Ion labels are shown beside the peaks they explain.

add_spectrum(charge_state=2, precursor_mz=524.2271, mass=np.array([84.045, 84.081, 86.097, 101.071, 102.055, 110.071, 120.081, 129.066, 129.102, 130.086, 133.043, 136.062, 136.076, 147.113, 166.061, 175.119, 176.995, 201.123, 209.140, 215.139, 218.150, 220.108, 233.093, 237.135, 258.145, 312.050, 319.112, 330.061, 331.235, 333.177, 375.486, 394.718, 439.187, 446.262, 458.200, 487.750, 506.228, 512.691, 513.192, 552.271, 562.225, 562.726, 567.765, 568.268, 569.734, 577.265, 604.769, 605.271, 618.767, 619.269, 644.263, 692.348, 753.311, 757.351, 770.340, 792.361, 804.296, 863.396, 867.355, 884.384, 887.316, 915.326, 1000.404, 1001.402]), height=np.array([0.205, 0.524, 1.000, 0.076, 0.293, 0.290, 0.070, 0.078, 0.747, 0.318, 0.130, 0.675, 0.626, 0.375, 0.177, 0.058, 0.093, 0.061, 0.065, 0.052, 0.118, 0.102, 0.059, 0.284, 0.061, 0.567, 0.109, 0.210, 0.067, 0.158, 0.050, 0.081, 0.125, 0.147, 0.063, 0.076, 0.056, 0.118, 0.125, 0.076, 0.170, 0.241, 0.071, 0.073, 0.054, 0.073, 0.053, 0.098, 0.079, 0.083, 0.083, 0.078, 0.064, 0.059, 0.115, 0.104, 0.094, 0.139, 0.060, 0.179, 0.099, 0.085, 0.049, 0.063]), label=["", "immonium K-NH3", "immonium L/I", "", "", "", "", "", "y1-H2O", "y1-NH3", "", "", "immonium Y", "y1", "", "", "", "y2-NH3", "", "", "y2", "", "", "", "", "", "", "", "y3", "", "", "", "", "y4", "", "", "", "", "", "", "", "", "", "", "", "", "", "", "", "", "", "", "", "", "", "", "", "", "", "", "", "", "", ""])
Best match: KY(ph)N(deam)N(deam)DLAK
Confidence in the match: 0.50
Alternatives: KY(ph)NN(deam)DLAK at M+1, probability 0.40; KY(ph)N(deam)NDLAK at M+1, probability 0.10
Deamidation and a 13C precursor both add about 1 Da.

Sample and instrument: Species sampled: Borreliella burgdorferi. Experimental condition: run type: fraction series; strain: B31-5A4; extract: total proteome, high pH reversed-phase fractionation; fraction: fraction 2.